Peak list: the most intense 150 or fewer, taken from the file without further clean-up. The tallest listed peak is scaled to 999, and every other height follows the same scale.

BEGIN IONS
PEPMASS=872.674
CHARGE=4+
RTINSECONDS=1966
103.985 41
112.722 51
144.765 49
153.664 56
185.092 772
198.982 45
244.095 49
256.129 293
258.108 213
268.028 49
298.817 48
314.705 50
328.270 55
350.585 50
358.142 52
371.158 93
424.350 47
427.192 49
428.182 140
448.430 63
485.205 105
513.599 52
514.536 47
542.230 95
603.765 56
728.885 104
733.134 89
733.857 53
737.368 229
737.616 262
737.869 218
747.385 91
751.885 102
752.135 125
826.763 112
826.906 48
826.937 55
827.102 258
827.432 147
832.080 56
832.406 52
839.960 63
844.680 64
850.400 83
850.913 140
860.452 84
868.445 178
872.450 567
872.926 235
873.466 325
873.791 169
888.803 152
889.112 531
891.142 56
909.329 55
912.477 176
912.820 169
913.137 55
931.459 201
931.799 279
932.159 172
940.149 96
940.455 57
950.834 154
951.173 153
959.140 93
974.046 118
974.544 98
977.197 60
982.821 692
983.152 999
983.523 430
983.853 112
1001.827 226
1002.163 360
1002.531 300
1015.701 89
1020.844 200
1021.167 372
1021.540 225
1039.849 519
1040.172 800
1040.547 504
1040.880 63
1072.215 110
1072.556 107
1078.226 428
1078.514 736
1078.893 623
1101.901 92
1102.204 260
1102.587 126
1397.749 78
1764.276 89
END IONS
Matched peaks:
912.48,y25^3+
931.46,y26^3+
982.82,y28^3+
1001.83,y29^3+
1020.84,y30^3+
1039.85,y31^3+
185.09,b2
256.13,b3
371.16,b4
428.18,b5
485.21,b6
542.23,b7
244.10,ADG internal
258.11,AAD internal
931.80,y26^3+ M+1
983.15,y28^3+ M+1
1002.16,y29^3+ M+1
Call: (+42.01)-AAADGGGPGGASVGTEEDGGGVGHRTVYLFDRREK (60%)

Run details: The sample was obtained from Homo sapiens. The sample was digested using trypsin. Note that fragmentation was by HCD.